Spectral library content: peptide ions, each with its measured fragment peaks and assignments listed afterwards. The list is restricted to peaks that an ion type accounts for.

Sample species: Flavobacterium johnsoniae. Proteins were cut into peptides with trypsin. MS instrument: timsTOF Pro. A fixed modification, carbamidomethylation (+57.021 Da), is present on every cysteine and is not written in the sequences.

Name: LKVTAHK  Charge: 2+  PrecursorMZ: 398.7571
242.184 4 b2
266.161 14 y2-H2O
284.173 23 y2
337.197 5 y3-H2O
341.255 2 b3
355.209 9 y3
409.221 21 int VTAH
438.246 8 y4-H2O
456.257 43 y4
537.314 30 y5-H2O
555.325 100 y5
683.422 47 y6
Conf.: 99%

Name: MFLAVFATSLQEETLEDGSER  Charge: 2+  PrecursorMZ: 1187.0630
392.195 6 b3
463.239 5 b4
562.297 13 b5
563.246 9 y5
692.287 11 y6
709.370 5 b6
752.419 3 a7
780.414 7 b7
805.368 6 y7
863.442 3 b8-H2O
881.461 4 b8
906.425 9 y8
968.489 11 b9
1063.570 7 b10-H2O
1081.584 3 b10
1112.542 3 y20-H2O 2+
1164.514 5 y10
1388.600 3 y12-NH3
1492.672 4 y13
1568.763 6 b14
2095.003 6 y19
2373.123 100 parent
Conf.: 99%

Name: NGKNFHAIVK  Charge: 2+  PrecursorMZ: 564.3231
283.139 10 b3-NH3
359.271 9 y3
430.301 38 y4
478.787 21 y8 2+
491.273 13 b9 2+
555.317 10 parent-H2O 2+
561.277 10 b5
567.361 17 y5
714.437 25 y6
752.333 17 b7-NH3
828.471 32 y7
882.465 100 b8
956.581 22 y8
981.535 16 b9
Conf.: 99%